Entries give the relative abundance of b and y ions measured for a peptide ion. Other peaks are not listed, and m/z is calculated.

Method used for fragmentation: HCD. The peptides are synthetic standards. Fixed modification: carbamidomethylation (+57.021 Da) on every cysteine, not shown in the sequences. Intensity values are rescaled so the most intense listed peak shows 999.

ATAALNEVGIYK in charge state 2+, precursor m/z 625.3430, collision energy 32
147.113 | 999 (y1+);
173.092 | 865 (b2+);
244.129 | 622 (b3+);
310.176 | 406 (y2+);
315.166 | 615 (b4+);
480.282 | 630 (y4+);
579.350 | 331 (y5+);
708.393 | 272 (y6+);
822.436 | 847 (y7+);
935.520 | 407 (y8+)

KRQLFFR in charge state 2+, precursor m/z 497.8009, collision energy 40
175.119 | 999 (y1+);
285.203 | 132 (b2+);
322.187 | 95 (y2+);
410.745 | 20 (b6++);
413.262 | 56 (b3+);
433.753 | 186 (y6++);
469.256 | 223 (y3+);
526.346 | 57 (b4+);
582.340 | 160 (y4+);
673.414 | 153 (b5+);
710.398 | 404 (y5+);
820.483 | 132 (b6+)

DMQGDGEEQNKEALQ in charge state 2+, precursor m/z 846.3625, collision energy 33
147.076 | 999 (y1+);
247.075 | 233 (b2+);
260.160 | 428 (y2+);
331.198 | 33 (y3+);
375.133 | 125 (b3+);
432.155 | 82 (b4+);
460.240 | 14 (y4+);
547.182 | 39 (b5+);
588.335 | 106 (y5+);
681.267 | 16 (b12++);
702.378 | 99 (y6+);
733.246 | 30 (b7+);
830.437 | 47 (y7+);
862.288 | 38 (b8+);
959.479 | 63 (y8+);
1145.543 | 56 (y10+);
1260.570 | 18 (y11+);
1317.592 | 71 (y12+);
1361.527 | 28 (b12+);
1432.564 | 51 (b13+)

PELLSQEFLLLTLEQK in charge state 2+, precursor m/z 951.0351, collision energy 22
147.113 | 174 (y1+);
227.103 | 632 (b2+);
275.171 | 236 (y2+);
340.187 | 797 (b3+);
404.214 | 597 (y3+);
453.271 | 415 (b4+);
517.298 | 446 (y4+);
540.303 | 299 (b5+);
618.346 | 999 (y5+);
668.361 | 217 (b6+);
731.430 | 622 (y6+);
797.404 | 341 (b7+);
844.514 | 420 (y7+);
957.598 | 293 (y8+);
1057.556 | 979 (b9+);
1104.666 | 415 (y9+);
1170.641 | 295 (b10+);
1233.709 | 267 (y10+);
1283.725 | 439 (b11+);
1448.800 | 468 (y12+);
1561.884 | 204 (y13+)

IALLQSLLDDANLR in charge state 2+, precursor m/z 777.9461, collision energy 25
175.119 | 82 (y1+);
185.128 | 321 (b2+);
288.203 | 72 (y2+);
298.213 | 999 (b3+);
402.246 | 95 (y3+);
408.714 | 2 (y7++);
411.297 | 335 (b4+);
465.256 | 3 (y8++);
473.283 | 134 (y4+);
539.355 | 315 (b5+);
572.801 | 122 (y10++);
588.310 | 194 (y5+);
626.387 | 153 (b6+);
629.344 | 193 (y11++);
685.886 | 193 (y12++);
703.337 | 604 (y6+);
721.404 | 31 (y13++);
739.471 | 153 (b7+);
816.421 | 804 (y7+);
852.555 | 70 (b8+);
929.505 | 359 (y8+);
967.582 | 34 (b9+);
1016.537 | 966 (y9+);
1082.609 | 22 (b10+);
1144.596 | 690 (y10+);
1153.646 | 16 (b11+);
1257.680 | 216 (y11+);
1267.689 | 13 (b12+);
1370.764 | 49 (y12+);
1380.773 | 17 (b13+);
1441.801 | 12 (y13+)

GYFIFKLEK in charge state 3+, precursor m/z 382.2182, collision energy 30
147.113 | 200 (y1+);
221.092 | 111 (b2+);
259.171 | 9 (y4++);
332.705 | 100 (y5++);
368.160 | 29 (b3+);
389.239 | 572 (y3+);
389.247 | 572 (y6++);
462.781 | 130 (y7++);
517.334 | 244 (y4+);
664.403 | 999 (y5+);
777.487 | 219 (y6+)

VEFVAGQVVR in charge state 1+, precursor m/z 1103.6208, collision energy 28
175.119 | 660 (y1+);
229.118 | 83 (b2+);
274.187 | 101 (y2+);
373.256 | 73 (y3+);
376.187 | 279 (b3+);
475.255 | 193 (b4+);
501.314 | 32 (y4+);
546.292 | 160 (b5+);
558.336 | 87 (y5+);
603.314 | 104 (b6+);
629.373 | 89 (y6+);
728.441 | 51 (y7+);
731.372 | 394 (b7+);
830.441 | 387 (b8+);
875.510 | 999 (y8+);
929.509 | 109 (b9+)

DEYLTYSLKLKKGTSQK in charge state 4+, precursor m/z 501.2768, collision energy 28
147.113 | 193 (y1+);
245.077 | 472 (b2+);
408.140 | 77 (b3+);
460.945 | 88 (y12+++);
494.628 | 464 (y13+++);
520.273 | 39 (y5+);
532.322 | 638 (y14+++);
565.866 | 41 (y10++);
586.677 | 999 (y15+++);
609.382 | 184 (y11++);
619.332 | 42 (b16+++);
648.367 | 43 (y6+);
690.914 | 282 (y12++);
741.438 | 718 (y13++);
797.980 | 101 (y14++)

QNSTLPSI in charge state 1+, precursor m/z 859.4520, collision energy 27
219.134 | 44 (y2+);
243.109 | 240 (b2+);
316.187 | 999 (y3+);
330.141 | 139 (b3+);
429.271 | 235 (y4+);
431.188 | 408 (b4+);
544.273 | 606 (b5+);
617.350 | 14 (y6+);
728.357 | 41 (b7+)